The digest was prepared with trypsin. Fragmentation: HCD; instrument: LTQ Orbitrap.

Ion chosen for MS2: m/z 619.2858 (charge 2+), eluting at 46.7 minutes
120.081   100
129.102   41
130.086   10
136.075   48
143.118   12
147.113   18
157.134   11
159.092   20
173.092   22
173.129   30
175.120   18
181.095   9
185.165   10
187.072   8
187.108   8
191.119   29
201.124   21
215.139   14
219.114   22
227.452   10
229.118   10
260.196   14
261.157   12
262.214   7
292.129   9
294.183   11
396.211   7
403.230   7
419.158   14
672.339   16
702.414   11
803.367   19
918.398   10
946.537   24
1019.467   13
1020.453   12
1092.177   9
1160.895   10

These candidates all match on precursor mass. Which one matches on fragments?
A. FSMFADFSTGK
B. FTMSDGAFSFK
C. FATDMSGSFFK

Option C. b and y ions matched in the spectrum: 1 for A, 2 for B and 7 for C.

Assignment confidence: 0.99
Fragment ions: 120.081 = F immonium, 129.102 = y(1)-H2O, 191.119 = a(2), 219.114 = b(2), 803.367 = y(7), 147.113 = y(1), 672.339 = y(6), 419.158 = internal ATDM, 1019.467 = y(9), 294.183 = y(2), 918.398 = y(8), 130.086 = y(1)-NH3, 292.129 = internal GSF